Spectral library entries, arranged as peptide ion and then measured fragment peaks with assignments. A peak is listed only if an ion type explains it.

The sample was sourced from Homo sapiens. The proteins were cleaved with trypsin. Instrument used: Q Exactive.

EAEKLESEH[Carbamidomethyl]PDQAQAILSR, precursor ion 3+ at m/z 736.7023
102.0553 319 a1
175.1190 235 y1
183.0764 237 b2-H2O
240.1341 459 int. EK-H2O
258.1453 82 int. EK
312.1194 79 b3-H2O
375.2340 110 y3
411.1615 82 int. SEH[Carbamidomethyl]
540.2035 114 int. ESEH[Carbamidomethyl]
546.7520 139 b9-H2O²⁺
553.2975 166 b5-H2O
555.7587 113 b9²⁺
559.3541 112 y5
646.8389 129 y11²⁺
653.2917 173 b11-NH3²⁺
687.4194 102 y6
730.6942 207 precursor-H2O³⁺
731.0299 532 precursor-NH3³⁺
754.8761 150 y13²⁺
755.3748 177 y13²⁺+i
758.4547 119 y7
810.8894 107 y14-NH3²⁺
819.3964 276 y14²⁺
819.8974 364 y14²⁺+i
875.9398 365 y15²⁺
876.4392 505 y15²⁺+i
886.5087 242 y8
939.9893 135 y16²⁺
1098.5887 999 y10
ID confidence: 90%